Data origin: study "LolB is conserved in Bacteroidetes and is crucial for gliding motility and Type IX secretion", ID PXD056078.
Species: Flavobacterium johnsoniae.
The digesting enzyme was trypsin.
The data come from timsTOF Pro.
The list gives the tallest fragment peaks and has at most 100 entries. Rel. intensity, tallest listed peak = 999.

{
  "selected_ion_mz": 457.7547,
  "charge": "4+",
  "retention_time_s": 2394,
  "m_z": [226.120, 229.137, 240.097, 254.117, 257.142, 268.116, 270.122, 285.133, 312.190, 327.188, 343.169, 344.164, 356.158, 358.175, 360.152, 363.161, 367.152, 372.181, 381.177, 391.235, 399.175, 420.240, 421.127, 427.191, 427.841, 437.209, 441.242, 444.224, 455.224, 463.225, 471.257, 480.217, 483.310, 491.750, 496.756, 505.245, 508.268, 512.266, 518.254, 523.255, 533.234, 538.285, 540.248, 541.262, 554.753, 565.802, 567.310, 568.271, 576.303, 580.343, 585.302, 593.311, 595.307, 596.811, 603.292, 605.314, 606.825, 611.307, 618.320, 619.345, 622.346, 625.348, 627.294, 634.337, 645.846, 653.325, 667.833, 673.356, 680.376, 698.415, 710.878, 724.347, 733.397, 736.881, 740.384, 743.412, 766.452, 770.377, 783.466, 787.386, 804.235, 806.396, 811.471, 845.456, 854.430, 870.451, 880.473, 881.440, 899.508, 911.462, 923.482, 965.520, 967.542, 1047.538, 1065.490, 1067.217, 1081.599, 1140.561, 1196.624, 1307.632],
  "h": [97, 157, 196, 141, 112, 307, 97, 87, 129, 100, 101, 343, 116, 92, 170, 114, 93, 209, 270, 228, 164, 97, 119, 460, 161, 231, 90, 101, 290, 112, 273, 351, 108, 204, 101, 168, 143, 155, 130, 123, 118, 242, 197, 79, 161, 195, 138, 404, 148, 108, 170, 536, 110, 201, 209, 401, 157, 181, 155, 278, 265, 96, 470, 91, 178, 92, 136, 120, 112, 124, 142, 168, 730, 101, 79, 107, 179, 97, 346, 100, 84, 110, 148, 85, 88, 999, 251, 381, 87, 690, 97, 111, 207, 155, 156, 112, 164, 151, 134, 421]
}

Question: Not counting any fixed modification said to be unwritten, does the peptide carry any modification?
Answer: No, none to report.

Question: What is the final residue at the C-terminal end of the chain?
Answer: Lysine, written K.

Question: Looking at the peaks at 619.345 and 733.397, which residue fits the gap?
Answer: Observed difference: 114.052. Matching residue: asparagine (N). Residue mass: 114.043.

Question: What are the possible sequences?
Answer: LNKDNLLFHNIDLMK
Certainty: very likely

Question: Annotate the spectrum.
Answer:
870.451: y7
733.397: y6
568.271: b5-NH3
605.314: b10++
480.217: internal HNID
783.466: a7
619.345: y5
471.257: b4
622.346: y10++
391.235: y3
596.811: b10-NH3++
565.802: y9++
585.302: b5
399.175: internal FHN
811.471: b7
710.878: b12-NH3++
680.376: b6-H2O
736.881: y12++

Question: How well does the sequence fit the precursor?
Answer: The m/z calculates to 457.7501, so the error is +10.1 ppm.

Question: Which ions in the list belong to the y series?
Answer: y3, y5, y6, y7, y9, y10 and y12.

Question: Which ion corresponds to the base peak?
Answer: m/z 870.451 corresponds to y7, i.e. the last 7 residues (HNIDLMK), charge 1+.